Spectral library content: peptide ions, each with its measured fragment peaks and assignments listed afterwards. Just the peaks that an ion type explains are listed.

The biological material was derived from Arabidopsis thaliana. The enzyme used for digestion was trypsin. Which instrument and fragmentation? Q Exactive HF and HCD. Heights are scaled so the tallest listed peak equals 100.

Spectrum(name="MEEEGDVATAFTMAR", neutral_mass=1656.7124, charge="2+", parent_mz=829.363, x=[102.055, 104.053, 120.081, 175.119, 231.097, 233.095, 241.082, 244.130, 246.156, 259.092, 261.090, 272.124, 298.102, 302.098, 316.115, 362.137, 370.123, 372.122, 377.196, 388.133, 390.133, 431.143, 478.245, 491.179, 501.165, 519.174, 625.310, 673.212, 691.221, 696.348, 790.286, 797.399, 850.427, 868.435, 967.504, 1082.540, 1139.554, 1250.581, 1268.599, 1380.607, 1397.638], rel_int=[4, 19, 7, 16, 8, 40, 15, 2, 8, 28, 71, 2, 2, 4, 7, 3, 3, 3, 7, 7, 38, 8, 21, 3, 2, 9, 23, 6, 12, 26, 3, 50, 4, 100, 35, 17, 53, 2, 31, 2, 20], annotation=["immonium E", "immonium M", "immonium F", "y1", "EE-CO internal", "a2", "EE-H2O internal", "ATA internal", "y2", "EE internal", "b2", "GDV internal", "EEG-H2O internal", "EGD internal", "EEG internal", "a3", "EEE-H2O internal", "b3-H2O", "y3", "EEE internal", "b3", "EEGD internal", "y4", "a4", "b4-H2O", "b4", "y5", "b6-H2O", "b6", "y6", "b7", "y7", "y8-H2O", "y8", "y9", "y10", "y11", "y12-H2O", "y12", "y13-NH3", "y13"])
ID confidence: 0.99

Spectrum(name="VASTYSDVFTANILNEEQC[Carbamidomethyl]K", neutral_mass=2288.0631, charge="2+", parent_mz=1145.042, x=[136.075, 143.118, 147.113, 171.113, 240.134, 258.145, 265.118, 307.143, 341.182, 359.191, 366.131, 417.192, 418.177, 423.184, 435.200, 465.200, 467.176, 494.259, 504.243, 522.257, 546.238, 564.244, 693.289, 706.300, 724.315, 805.374, 807.329, 823.380, 920.416, 970.451, 1033.494, 1053.487, 1124.533, 1125.527, 1147.543, 1218.577, 1302.600, 1319.628, 1369.661, 1449.670, 1466.694, 1565.760, 1767.831], rel_int=[6, 4, 6, 17, 12, 12, 3, 28, 21, 5, 6, 5, 6, 13, 23, 5, 5, 14, 17, 14, 4, 36, 29, 17, 32, 19, 61, 17, 71, 6, 21, 4, 4, 4, 55, 59, 6, 84, 12, 7, 100, 24, 29], annotation=["immonium Y", "a2", "y1", "b2", "b3-H2O", "b3", "TY internal", "y2", "b4-H2O", "b4", "YSD internal", "y3-H2O", "y3-NH3", "ASTY internal", "y3", "YSDV internal", "TYSD internal", "a5", "b5-H2O", "b5", "y4-H2O", "y4", "y5", "b7-H2O", "b7", "b8-H2O", "y6", "b8", "y7", "b9", "y8", "b10-H2O", "b11-H2O", "b11-H2O M+1", "y9", "y10", "y11-NH3", "y11", "b13", "y12-NH3", "y12", "y13", "y15"])
ID confidence: 0.99

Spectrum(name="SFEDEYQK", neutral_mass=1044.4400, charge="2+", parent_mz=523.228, x=[120.081, 129.102, 130.086, 136.076, 147.113, 207.113, 235.107, 258.144, 275.173, 374.120, 438.234, 567.283, 682.304, 793.336, 811.349], rel_int=[17, 10, 3, 10, 4, 100, 15, 4, 5, 3, 3, 5, 14, 4, 32], annotation=["immonium F", "y1-H2O", "y1-NH3", "immonium Y", "y1", "a2", "b2", "y2-NH3", "y2", "EDE internal", "y3", "y4", "y5", "y6-H2O", "y6"])
ID confidence: 0.99